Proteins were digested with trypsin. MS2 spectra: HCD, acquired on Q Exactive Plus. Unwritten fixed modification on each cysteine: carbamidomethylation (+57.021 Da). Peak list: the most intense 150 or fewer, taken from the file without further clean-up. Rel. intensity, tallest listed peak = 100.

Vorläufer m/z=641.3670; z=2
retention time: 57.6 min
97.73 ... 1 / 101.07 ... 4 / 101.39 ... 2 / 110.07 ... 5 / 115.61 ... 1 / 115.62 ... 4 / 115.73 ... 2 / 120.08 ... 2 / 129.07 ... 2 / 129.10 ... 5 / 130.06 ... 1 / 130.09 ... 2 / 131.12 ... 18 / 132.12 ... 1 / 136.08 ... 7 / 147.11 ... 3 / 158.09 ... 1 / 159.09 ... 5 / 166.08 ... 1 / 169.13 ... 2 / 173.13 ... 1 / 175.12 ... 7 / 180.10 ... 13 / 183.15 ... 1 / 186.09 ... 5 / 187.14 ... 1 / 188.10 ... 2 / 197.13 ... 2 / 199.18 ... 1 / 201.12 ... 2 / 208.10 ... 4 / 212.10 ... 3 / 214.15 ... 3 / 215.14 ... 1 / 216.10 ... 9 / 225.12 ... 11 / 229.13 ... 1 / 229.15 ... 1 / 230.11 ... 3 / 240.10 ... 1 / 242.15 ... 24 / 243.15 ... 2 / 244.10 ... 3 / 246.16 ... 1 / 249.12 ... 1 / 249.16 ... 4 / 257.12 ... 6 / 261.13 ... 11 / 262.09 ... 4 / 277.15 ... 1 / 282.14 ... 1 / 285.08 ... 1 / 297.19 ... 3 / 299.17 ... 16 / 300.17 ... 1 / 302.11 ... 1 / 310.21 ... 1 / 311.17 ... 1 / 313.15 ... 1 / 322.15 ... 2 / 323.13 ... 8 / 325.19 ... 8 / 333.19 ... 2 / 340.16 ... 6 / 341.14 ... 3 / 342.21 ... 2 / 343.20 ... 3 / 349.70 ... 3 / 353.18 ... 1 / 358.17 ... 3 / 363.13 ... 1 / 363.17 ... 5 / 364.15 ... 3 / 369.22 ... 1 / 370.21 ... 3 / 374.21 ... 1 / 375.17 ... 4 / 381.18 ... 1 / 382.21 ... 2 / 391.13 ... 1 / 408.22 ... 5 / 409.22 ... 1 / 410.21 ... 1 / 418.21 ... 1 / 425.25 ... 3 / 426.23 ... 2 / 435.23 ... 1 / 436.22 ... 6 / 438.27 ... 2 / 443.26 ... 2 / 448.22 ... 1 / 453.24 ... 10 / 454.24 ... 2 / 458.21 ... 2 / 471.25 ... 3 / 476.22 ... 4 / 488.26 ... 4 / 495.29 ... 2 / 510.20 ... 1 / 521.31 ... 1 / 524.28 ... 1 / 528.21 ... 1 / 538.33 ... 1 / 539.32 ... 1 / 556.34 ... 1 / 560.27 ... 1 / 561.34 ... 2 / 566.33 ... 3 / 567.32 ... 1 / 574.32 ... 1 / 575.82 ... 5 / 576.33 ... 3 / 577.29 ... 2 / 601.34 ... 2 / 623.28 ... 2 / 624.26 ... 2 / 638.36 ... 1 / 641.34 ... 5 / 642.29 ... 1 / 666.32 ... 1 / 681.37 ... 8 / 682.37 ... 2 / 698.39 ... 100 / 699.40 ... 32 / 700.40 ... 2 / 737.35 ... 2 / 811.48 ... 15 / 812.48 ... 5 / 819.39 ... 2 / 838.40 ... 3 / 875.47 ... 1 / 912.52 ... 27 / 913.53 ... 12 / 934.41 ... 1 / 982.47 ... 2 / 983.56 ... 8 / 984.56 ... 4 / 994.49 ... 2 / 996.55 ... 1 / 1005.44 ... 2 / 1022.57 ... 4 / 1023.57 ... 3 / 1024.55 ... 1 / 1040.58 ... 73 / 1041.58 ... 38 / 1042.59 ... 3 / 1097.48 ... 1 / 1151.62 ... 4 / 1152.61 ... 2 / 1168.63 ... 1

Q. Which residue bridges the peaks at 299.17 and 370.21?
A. The gap comes to 71.04. The residue that fits is alanine (A), residue mass 71.04.

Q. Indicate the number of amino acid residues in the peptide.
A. Residue count: 12.

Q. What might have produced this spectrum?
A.
#1 IQGATIPINQAR	0.99

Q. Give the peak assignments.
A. 175.12 y(1), 246.16 y(2), 374.21 y(3), 488.26 y(4), 601.34 y(5), 698.39 y(6), 349.70 y(6)²⁺, 811.48 y(7), 912.52 y(8), 983.56 y(9), 1040.58 y(10), 1168.63 y(11), 242.15 b(2), 299.17 b(3), 370.21 b(4), 471.25 b(5), 158.09 y(1)-NH3, 229.13 y(2)-NH3, 681.37 y(6)-NH3, 1022.57 y(10)-H2O, 1151.62 y(11)-NH3, 575.82 y(11)-H2O²⁺, 225.12 b(2)-NH3, 282.14 b(3)-NH3, 353.18 b(4)-NH3, 453.24 b(5)-H2O, 566.33 b(6)-H2O, 214.15 a(2), 342.21 a(4), 443.26 a(5), 129.07 int. GA, 186.09 int. QG, 187.14 int. TI-CO, 197.13 int. TI-H2O, 212.10 int. GAT-H2O, 215.14 int. TI, 230.11 int. GAT, 257.12 int. QGA, 325.19 int. PIN, 343.20 int. GATI, 358.17 int. QGAT, 438.27 int. IPIN, 524.28 int. PINQA, 101.07 immonium Q, 243.15 b(2) M+1, 300.17 b(3) M+1, 454.24 b(5)-H2O M+1, 682.37 y(6)-NH3 M+1, 699.40 y(6) M+1, 700.40 y(6) M+2, 812.48 y(7) M+1, 913.53 y(8) M+1, 984.56 y(9) M+1, 1041.58 y(10) M+1, 1042.59 y(10) M+2, 1152.61 y(11)-NH3 M+1